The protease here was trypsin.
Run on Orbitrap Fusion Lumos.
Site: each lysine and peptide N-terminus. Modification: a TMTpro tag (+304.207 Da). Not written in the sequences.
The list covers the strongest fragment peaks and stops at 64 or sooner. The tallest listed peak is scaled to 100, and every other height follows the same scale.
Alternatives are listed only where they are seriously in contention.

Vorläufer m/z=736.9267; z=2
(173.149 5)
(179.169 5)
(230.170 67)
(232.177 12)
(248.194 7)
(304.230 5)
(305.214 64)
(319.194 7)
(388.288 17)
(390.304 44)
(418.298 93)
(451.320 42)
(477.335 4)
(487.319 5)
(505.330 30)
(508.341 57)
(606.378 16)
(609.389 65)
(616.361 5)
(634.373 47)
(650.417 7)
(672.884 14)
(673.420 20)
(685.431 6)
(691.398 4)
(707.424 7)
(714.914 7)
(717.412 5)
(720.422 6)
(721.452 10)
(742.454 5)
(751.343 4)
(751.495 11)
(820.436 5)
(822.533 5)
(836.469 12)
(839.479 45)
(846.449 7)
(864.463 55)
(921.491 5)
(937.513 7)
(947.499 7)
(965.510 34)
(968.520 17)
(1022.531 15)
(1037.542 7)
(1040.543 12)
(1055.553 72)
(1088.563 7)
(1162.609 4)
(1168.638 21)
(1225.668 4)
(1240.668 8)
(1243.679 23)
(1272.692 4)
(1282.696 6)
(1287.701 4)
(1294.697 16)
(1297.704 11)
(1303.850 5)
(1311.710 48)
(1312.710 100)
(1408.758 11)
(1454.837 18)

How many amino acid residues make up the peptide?
Peptide length = 8 residues.

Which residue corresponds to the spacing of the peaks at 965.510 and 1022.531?
The residue mass of glycine (G) is 57.021, which matches the gap of 57.021.

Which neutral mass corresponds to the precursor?
Taking the proton mass 1.00728 off the m/z and then multiplying by 2 gives 1471.839 Da.

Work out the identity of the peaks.
451.320: y1+ +K, 508.341: y2+ +G, 609.389: y3+ +T, 839.479: y5+ +TE, 968.520: y6+ +E, 1055.553: y7+ +S, 418.298: b1+ +L, 505.330: b2+ +S, 634.373: b3+ +E, 864.463: b5+ +TE, 965.510: b6+ +T, 1022.531: b7+ +G, 720.422: y4-H2O+, 1037.542: y7-H2O+, 487.319: b2-H2O+, 616.361: b3-H2O+, 717.412: b4-H2O+, 846.449: b5-H2O+, 947.499: b6-H2O+, 390.304: a1+, 477.335: a2+, 606.378: a3+, 836.469: a5+, 937.513: a6+, 305.214: whole tag

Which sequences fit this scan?
LSETETGK
Estimated confidence: confident

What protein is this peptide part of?
D-aminoacyl-tRNA deacylase 2 (Dtd2, Q8BHA3), residues 69 to 76.

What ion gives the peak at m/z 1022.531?
m/z 1022.531 is labelled b7+, which refers to the first 7 residues (LSETETG), charge 1+.